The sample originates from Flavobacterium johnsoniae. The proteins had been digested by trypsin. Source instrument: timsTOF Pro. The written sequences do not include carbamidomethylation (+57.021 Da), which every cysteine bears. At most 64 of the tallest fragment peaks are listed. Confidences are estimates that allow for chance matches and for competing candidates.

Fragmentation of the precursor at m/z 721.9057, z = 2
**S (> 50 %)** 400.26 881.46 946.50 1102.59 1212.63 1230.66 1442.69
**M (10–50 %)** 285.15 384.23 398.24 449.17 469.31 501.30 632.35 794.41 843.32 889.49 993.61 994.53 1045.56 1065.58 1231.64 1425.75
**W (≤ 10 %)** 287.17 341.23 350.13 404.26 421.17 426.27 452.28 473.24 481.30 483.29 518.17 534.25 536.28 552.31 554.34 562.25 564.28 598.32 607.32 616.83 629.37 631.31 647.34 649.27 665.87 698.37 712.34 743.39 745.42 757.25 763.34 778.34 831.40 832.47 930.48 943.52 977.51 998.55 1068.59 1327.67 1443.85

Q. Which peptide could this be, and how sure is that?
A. {"IVQGVGGSLMTPVGK": "99%"}

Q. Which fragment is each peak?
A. 400.26 = y4, 501.30 = y5, 632.35 = y6, 745.42 = y7, 832.47 = y8, 889.49 = y9, 946.50 = y10, 1045.56 = y11, 1102.59 = y12, 1230.66 = y13, 398.24 = b4, 554.34 = b6, 698.37 = b8, 483.29 = y5-H2O, 1212.63 = y13-H2O, 607.32 = y13-NH3++

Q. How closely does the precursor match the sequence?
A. The m/z should be 721.9054 in theory, so the error is +0.4 ppm.

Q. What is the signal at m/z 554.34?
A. m/z 554.34, ion b6, the first 6 residues (IVQGVG), charge 1+.

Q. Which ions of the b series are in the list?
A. b4, b6 and b8.